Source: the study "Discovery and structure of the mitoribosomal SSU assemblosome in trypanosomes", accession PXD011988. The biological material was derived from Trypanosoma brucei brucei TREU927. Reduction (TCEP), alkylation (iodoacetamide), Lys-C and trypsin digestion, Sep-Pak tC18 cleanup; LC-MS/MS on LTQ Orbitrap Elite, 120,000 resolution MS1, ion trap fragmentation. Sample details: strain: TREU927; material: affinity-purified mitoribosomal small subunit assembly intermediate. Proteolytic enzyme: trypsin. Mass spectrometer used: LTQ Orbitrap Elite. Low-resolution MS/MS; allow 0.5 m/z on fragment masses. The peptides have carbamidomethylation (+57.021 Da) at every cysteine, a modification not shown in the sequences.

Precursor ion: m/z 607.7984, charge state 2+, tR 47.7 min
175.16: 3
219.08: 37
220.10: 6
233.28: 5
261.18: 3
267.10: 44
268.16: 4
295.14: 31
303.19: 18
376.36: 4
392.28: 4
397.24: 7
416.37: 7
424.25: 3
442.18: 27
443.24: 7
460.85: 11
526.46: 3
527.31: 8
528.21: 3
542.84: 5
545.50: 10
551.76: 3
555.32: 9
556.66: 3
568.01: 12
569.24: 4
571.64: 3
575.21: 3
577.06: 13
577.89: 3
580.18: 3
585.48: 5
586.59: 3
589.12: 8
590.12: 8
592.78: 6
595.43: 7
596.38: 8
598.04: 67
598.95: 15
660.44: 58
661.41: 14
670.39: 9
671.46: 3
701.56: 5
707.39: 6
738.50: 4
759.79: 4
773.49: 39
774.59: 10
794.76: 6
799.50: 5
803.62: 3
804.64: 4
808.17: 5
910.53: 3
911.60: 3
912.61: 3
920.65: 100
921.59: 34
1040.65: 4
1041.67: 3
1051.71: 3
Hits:
* YMFIDELQR	99%
PTMs: none | Elemental formula: C55H83N13O16S | Theoretical neutral mass: 1213.5801 Da | Precursor error: +1.7 ppm | Share of listed intensity explained: 60% | Bonds covered: 8 of 8 | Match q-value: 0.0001 | Protein match: Trans-sialidase (Tb09.211.4510, Q38D60) | Residues: 216-224 | Organism: Trypanosoma brucei | Observed mass: 1213.582 Da
Peak labels: {"175.16": "y1", "303.19": "y2", "416.37": "y3", "545.50": "y4", "660.44": "y5", "773.49": "y6", "920.65": "y7", "460.85": "y7 2+", "1051.71": "y8", "526.46": "y8 2+", "295.14": "b2", "442.18": "b3", "555.32": "b4", "670.39": "b5", "799.50": "b6", "912.61": "b7", "1040.65": "b8", "424.25": "b3-H2O", "267.10": "a2", "443.24": "b3 M+1", "661.41": "y5 M+1", "671.46": "b5 M+1", "774.59": "y6 M+1", "921.59": "y7 M+1", "1041.67": "b8 M+1"}